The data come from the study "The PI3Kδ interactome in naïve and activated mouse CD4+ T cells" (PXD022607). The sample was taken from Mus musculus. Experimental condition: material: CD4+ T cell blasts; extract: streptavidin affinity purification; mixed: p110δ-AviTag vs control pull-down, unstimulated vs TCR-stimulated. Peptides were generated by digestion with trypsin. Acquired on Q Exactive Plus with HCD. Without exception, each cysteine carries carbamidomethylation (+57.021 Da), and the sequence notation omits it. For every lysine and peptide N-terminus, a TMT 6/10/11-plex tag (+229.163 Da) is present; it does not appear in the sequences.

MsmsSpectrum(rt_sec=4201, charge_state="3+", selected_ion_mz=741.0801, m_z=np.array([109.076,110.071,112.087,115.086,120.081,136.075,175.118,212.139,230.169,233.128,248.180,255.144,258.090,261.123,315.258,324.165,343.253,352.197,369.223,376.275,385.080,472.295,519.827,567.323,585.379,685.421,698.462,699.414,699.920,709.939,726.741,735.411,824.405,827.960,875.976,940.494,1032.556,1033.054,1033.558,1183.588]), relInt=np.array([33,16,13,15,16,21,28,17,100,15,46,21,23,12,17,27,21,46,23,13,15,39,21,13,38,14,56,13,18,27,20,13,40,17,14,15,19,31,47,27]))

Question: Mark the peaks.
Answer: y1+ = 175.12, y3+ = 369.22, y5+ = 567.32, y7+ = 824.41, y10+ = 1183.59, b1+ = 343.25, b2+ = 472.30, b3+ = 585.38, b4+ = 698.46, b7++ = 519.83, b10++ = 699.41, b12++ = 827.96, y2-NH3+ = 255.14, y3-NH3+ = 352.20, a1+ = 315.26, parent-NH3+++ = 735.41, int PY-CO = 233.13, int PC = 258.09, int PY = 261.12, Imm-R-NH3 = 112.09, Imm-Y = 136.08, tag ion = 230.17, b10++ isotope = 699.92

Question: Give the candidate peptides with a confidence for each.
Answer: IELLPSRPYVPCPTPPR
How sure: 0.99
Other possibilities: n/a

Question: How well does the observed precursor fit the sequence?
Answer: That is an error of -4.8 ppm, since the calculated m/z is 741.0837.

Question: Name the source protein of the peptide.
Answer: AT-rich interactive domain-containing protein 1A (Arid1a, A2BH40), residues 1861 to 1877.

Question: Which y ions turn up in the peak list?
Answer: y1, y3, y5, y7 and y10.

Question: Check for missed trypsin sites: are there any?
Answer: No.